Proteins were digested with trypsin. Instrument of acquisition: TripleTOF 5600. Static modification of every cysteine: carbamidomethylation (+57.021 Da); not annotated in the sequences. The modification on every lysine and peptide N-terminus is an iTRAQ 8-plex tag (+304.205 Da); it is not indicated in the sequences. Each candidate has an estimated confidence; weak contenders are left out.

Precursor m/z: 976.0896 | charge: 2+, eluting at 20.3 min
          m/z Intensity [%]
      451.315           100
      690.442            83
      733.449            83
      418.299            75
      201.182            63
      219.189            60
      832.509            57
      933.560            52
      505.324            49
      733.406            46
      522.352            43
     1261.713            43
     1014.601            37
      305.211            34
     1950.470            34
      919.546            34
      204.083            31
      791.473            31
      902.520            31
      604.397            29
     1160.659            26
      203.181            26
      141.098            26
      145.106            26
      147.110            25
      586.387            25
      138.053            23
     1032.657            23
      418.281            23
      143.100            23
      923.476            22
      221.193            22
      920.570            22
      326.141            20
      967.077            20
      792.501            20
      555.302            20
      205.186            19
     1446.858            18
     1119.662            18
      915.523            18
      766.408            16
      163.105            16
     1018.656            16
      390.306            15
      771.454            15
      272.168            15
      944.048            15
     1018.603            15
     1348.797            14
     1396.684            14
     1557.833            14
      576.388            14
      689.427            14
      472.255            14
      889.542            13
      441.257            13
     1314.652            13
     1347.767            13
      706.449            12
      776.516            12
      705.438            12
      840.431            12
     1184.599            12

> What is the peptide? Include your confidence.
LSVEVTVQTPAAK
Conf.: secure

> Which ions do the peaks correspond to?
305.211 is whole tag | 390.306 is a1 | 418.299 is b1 | 451.315 is y1 | 505.324 is b2 | 522.352 is y2 | 586.387 is b3-18 | 604.397 is b3 | 690.442 is y4 | 705.438 is a4 | 733.449 is b4 | 832.509 is b5 | 902.520 is y6-17 | 919.546 is y6 | 933.560 is b6 | 967.077 is p-18(2+) | 1014.601 is b7-18 | 1018.603 is y7 | 1119.662 is y8 | 1261.713 is b9 | 1347.767 is y10 | 1446.858 is y11

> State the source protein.
Bet v I/Major latex protein domain-containing protein (Ahy_A07g031745, A0A445C4W0), residues 7 to 19; the same sequence is also encoded elsewhere (other genes: 1).